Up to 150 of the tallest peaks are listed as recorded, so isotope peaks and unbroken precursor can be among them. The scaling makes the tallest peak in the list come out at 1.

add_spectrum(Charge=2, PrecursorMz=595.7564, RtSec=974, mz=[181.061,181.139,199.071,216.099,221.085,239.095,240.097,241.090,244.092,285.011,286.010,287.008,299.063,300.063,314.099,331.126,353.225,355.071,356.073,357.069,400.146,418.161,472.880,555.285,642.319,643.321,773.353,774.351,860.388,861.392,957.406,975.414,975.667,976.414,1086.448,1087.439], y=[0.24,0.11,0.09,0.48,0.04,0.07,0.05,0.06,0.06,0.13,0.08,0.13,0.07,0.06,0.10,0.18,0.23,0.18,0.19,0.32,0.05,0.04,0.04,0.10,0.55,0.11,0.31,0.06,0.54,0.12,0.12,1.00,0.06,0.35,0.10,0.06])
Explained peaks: 181.14: y1 +R[Label:13C(6)]; 353.23: y3 +TA; 555.29: y5 +SD; 642.32: y6 +S; 773.35: y7 +M; 860.39: y8 +S; 975.41: y9 +D; 216.10: b2 +SQ; 331.13: b3 +D; 418.16: b4 +S; 957.41: y9-H2O; 1086.45: y10-NH3; 199.07: b2-NH3; 314.10: b3-NH3; 400.15: b4-H2O; 244.09: int. QD; 643.32: y6 13C; 774.35: y7 13C; 861.39: y8 13C; 976.41: y9 13C
Matches: {"SQDSMSSDTAR[Label:13C(6)]": "near certain"}
Theoretical neutral mass: 1189.4977 Da
Precursor error: +0.5 ppm
Explained intensity: 73%
Bond coverage: 7 of 10
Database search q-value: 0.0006
Residues whose order the peaks leave open: S1-Q2, S7-D8, T9-A10

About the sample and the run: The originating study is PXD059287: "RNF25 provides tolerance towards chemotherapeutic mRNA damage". This one is from Homo sapiens. The sample: strain: HAP1; material: cells; dose: 5 µM; time: 4 hours; extract: diGly (ubiquitin remnant) peptide enrichment. The protein sample was treated with trypsin for digestion. MS/MS on Q Exactive Plus, fragmentation by HCD.